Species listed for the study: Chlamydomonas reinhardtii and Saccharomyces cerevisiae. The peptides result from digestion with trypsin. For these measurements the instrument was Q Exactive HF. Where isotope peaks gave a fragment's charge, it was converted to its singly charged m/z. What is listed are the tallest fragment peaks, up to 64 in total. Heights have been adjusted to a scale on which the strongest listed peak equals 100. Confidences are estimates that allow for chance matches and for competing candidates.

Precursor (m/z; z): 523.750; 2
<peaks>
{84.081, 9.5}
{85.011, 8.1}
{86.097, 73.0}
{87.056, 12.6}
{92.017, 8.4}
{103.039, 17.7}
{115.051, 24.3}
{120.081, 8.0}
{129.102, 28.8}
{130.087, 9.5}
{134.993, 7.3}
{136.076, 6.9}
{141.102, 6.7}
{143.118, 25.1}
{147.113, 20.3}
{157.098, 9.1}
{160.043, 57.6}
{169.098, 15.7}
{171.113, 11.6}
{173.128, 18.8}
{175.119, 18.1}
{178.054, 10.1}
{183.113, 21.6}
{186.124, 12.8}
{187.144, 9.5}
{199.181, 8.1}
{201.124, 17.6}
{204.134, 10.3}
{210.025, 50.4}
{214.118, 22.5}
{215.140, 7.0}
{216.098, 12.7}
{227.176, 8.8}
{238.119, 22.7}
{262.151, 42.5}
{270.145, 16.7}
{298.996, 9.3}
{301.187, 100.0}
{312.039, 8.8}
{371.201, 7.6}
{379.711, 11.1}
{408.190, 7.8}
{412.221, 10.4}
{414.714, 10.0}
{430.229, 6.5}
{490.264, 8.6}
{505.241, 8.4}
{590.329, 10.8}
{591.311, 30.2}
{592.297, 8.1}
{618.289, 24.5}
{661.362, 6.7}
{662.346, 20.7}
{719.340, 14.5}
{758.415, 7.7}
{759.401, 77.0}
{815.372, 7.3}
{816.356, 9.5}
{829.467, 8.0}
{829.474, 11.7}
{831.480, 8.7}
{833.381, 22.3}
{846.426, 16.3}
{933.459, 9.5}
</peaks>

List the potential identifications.
(carb)-AVNTGMEPGK (confidence 0.85)

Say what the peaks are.
147.113 (y1 +K); 204.134 (y2 +G); 301.187 (y3 +P); 430.229 (y4 +E); 618.289 (y6 +GM); 719.340 (y7 +T); 833.381 (y8 +N); 115.051 (b1 +(carb)-A); 214.118 (b2 +V); 129.102 (y1-H2O); 130.087 (y1-NH3); 412.221 (y4-H2O); 815.372 (y8-H2O); 816.356 (y8-NH3); 408.190 (y8-H2O^2); 87.056 (a1); 186.124 (a2); 84.081 (K-NH3 immonium)

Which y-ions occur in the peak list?
y1, y2, y3, y4, y6, y7 and y8.